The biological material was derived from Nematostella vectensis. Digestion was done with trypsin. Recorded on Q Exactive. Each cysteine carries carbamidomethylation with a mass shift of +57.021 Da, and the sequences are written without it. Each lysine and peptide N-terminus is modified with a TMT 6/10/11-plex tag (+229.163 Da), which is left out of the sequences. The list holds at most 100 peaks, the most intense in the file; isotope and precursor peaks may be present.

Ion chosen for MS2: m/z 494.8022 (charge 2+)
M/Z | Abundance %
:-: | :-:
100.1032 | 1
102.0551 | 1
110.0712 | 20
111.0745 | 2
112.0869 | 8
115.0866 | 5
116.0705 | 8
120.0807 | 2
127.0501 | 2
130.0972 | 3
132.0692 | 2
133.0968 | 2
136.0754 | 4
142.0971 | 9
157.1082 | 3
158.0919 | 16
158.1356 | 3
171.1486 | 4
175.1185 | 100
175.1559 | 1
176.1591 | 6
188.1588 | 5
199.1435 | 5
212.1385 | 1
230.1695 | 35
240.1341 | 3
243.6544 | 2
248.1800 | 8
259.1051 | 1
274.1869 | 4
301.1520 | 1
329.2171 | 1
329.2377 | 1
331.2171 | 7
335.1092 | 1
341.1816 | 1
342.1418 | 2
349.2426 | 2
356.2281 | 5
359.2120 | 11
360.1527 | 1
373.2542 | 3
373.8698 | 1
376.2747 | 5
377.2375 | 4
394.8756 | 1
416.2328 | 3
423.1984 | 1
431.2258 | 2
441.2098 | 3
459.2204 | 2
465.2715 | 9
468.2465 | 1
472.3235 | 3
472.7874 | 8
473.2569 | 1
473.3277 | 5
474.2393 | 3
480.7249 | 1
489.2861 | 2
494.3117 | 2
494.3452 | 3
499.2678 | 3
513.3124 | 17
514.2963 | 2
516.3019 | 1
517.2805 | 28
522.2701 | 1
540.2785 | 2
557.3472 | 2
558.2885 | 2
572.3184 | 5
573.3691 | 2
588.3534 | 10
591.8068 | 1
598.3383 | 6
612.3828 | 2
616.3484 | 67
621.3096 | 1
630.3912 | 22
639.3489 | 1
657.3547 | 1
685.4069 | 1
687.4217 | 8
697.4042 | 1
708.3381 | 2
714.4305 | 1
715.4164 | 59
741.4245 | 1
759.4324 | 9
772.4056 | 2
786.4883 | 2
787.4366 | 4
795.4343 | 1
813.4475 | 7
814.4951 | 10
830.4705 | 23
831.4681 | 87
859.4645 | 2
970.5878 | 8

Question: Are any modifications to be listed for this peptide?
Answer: No.

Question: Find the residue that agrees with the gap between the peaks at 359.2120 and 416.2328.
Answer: The residue matching the gap of 57.0208 is glycine (G), residue mass 57.0215.

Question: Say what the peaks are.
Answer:
102.06,imm(E)
112.09,imm(R-17)
157.11,y1-18
158.09,y1-17
171.15,internal VV-28
175.12,y1
199.14,internal VV
230.17,cleaved tag
274.19,y2
331.22,a1
356.23,y3-17
359.21,b1
373.25,y3
416.23,b2
472.32,y4
489.29,a3
499.27,b3-18
517.28,b3
573.37,y5
588.35,a4
598.34,b4-18
612.38,y6-18
616.35,b4
630.39,y6
687.42,a5
697.40,b5-18
715.42,b5

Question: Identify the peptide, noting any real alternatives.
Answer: {"EGTVVVR": 0.99}

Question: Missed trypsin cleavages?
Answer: Zero.

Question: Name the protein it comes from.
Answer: Uncharacterized protein (NEMVEDRAFT_v1g110232, A7S9R2), residues 83 to 89.

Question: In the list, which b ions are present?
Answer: b1, b2, b3, b4 and b5.

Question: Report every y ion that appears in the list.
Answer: y1, y2, y3, y4, y5 and y6.